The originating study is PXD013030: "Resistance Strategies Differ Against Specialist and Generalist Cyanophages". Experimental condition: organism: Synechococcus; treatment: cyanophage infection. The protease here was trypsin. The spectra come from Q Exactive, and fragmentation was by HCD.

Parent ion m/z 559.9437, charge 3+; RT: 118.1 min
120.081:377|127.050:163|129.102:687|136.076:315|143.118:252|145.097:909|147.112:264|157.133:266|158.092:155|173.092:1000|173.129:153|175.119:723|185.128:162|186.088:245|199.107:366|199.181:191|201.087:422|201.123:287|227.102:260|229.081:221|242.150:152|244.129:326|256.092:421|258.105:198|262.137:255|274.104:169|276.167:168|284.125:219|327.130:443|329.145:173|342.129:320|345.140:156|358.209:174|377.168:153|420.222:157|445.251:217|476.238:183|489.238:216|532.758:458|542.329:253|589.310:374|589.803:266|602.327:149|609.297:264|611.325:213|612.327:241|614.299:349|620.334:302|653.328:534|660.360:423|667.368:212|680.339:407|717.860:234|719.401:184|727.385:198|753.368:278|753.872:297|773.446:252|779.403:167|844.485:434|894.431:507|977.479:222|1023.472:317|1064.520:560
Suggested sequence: TAAEGAISSYIH[Carbamidomethyl]TGSR (0.90)
Molecular formula: C70H112N22O26 | Calculated mass: 1676.8118 Da | Error: -1.5 ppm | Intensity explained: 41% | Backbone bonds with an ion: 11 of 15 | Measured neutral mass: 1676.809 Da
Assigned peaks:
120.081:377 "n/a"|127.050:163 "n/a"|129.102:687 "n/a"|136.076:315 "imm(Y)"|143.118:252 "n/a"|145.097:909 "a2"|147.112:264 "n/a"|157.133:266 "n/a"|158.092:155 "y1-NH3"|173.092:1000 "b2"|173.129:153 "n/a"|175.119:723 "y1"|185.128:162 "n/a"|186.088:245 "n/a"|199.107:366 "n/a"|199.181:191 "n/a"|201.087:422 "n/a"|201.123:287 "n/a"|227.102:260 "n/a"|229.081:221 "n/a"|242.150:152 "int GAI"|244.129:326 "b3"|256.092:421 "n/a"|258.105:198 "n/a"|262.137:255 "n/a"|274.104:169 "n/a"|276.167:168 "n/a"|284.125:219 "n/a"|327.130:443 "n/a"|329.145:173 "int AAEG"|342.129:320 "n/a"|345.140:156 "n/a"|358.209:174 "n/a"|377.168:153 "n/a"|420.222:157 "y4"|445.251:217 "n/a"|476.238:183 "n/a"|489.238:216 "y8^2"|532.758:458 "y9^2"|542.329:253 "n/a"|589.310:374 "y10^2"|589.803:266 "n/a"|602.327:149 "n/a"|609.297:264 "n/a"|611.325:213 "n/a"|612.327:241 "n/a"|614.299:349 "y5"|620.334:302 "n/a"|653.328:534 "y12^2"|660.360:423 "n/a"|667.368:212 "n/a"|680.339:407 "b13^2"|717.860:234 "y13^2"|719.401:184 "n/a"|727.385:198 "y6"|753.368:278 "y14^2"|753.872:297 "y14^2 13C"|773.446:252 "n/a"|779.403:167 "n/a"|844.485:434 "n/a"|894.431:507 "n/a"|977.479:222 "y8"|1023.472:317 "n/a"|1064.520:560 "b11"